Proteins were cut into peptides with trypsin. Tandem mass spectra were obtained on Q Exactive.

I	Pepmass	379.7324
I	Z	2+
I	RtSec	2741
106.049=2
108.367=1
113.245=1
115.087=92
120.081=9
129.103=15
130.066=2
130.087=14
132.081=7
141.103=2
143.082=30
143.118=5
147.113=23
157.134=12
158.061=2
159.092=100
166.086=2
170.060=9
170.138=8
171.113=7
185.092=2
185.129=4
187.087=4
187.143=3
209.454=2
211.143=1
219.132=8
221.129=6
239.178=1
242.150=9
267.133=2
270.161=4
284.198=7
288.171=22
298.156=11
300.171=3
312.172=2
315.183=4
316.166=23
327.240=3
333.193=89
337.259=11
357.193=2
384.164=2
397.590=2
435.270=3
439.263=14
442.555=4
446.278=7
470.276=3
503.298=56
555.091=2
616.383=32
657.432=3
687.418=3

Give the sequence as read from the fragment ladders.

The precursor at m/z 379.7324, charge 2+, has a neutral mass of 757.450 Da.

y series, read from the C-terminus, beginning at water plus a proton (19.018):
y1 147.113: +128.095 = K
y2 333.193: +186.080 = W
y3 446.278: +113.085 = L/I
y4 503.298: +57.020 = G
y5 616.383: +113.085 = L/I
y6 687.418: +71.035 = A
Remainder from the last y ion to MH+: 71.04 = A

Answer: the peptide is AALGIWK, with calculated mass 757.449 Da. Caveat: nothing in these steps tells L from I.

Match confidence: 0.99
Fragment matches: imm W (159.09), a2 (115.09), y2 (333.19), y4 (503.30), y5 (616.38), b2 (143.08), y2-NH3 (316.17), y1 (147.11), y1-H2O (129.10), y1-NH3 (130.09), int. AL-CO (157.13), int. ALG (242.15), y3 (446.28), int. LG (171.11), int. LGI (284.20), int. LG-CO (143.12), y2-H2O (315.18), int. AL (185.13), int. IW (300.17), int. LGIW (470.28), y6 (687.42), int. GIW (357.19)